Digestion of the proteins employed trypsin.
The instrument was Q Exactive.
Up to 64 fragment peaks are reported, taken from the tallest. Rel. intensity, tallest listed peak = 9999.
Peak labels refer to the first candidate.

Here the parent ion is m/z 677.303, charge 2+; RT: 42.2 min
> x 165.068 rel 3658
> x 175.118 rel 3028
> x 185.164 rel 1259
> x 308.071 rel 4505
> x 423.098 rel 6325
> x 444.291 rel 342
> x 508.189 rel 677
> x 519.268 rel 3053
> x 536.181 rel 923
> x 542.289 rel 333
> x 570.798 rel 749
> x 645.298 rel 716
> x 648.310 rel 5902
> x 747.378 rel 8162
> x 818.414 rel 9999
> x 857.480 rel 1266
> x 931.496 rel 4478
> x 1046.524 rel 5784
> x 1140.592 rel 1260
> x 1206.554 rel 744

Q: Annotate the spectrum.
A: 175.12 (y1); 519.27 (y4); 648.31 (y5); 747.38 (y6); 818.41 (y7); 931.50 (y8); 1046.52 (y9); 1206.55 (y10); 308.07 (b2); 423.10 (b3); 536.18 (b4); 508.19 (a4); 645.30 (precursor-CH4SO 2+)

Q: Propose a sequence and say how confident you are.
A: M[Oxidation]C[Carbamidomethyl]DLAVEC[Carbamidomethyl]ALR
Confidence in the match: 99%

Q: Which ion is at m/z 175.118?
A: The peak at m/z 175.118 is the ion y1, which here means the last residue (R), charge 1+.